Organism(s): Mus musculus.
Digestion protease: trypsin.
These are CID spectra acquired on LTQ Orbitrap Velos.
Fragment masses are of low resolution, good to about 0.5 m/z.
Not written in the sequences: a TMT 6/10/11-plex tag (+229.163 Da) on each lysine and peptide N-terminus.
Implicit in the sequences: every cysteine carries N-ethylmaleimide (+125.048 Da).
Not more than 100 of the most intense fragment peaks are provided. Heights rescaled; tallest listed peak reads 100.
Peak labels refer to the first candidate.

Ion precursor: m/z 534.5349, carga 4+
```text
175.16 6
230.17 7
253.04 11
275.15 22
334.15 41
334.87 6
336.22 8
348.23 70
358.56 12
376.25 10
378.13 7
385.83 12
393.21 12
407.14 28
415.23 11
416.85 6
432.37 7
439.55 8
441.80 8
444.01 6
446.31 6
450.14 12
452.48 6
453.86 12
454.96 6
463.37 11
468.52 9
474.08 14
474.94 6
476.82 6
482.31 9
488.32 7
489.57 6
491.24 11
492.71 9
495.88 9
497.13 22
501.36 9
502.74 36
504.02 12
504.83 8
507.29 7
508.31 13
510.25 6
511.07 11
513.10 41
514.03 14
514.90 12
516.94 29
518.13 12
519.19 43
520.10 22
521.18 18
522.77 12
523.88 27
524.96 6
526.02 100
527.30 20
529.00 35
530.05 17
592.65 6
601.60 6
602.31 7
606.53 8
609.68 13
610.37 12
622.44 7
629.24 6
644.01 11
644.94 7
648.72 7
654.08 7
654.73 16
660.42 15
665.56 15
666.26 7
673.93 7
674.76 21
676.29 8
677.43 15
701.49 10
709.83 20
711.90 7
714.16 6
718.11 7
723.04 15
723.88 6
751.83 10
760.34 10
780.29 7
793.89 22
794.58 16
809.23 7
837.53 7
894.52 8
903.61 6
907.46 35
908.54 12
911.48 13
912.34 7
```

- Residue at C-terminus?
  Arginine, written R.

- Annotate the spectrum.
  175.16 is y1, 516.94 is y8 2+, 709.83 is y12 2+, 432.37 is b2, 519.19 is b3, 502.74 is b8 2+, 793.89 is b13 2+, 837.53 is b14 2+, 491.24 is a3, 760.34 is y13 2+ or a6

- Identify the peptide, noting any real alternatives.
  TTSPTAESVRPTESMRR 0.99

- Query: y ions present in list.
  y1, y8 and y12.

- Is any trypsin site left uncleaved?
  Cleavage did not occur after R16; the total is 1.

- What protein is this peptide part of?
  Hormone-sensitive lipase (Lipe, P54310), residues 540 to 556.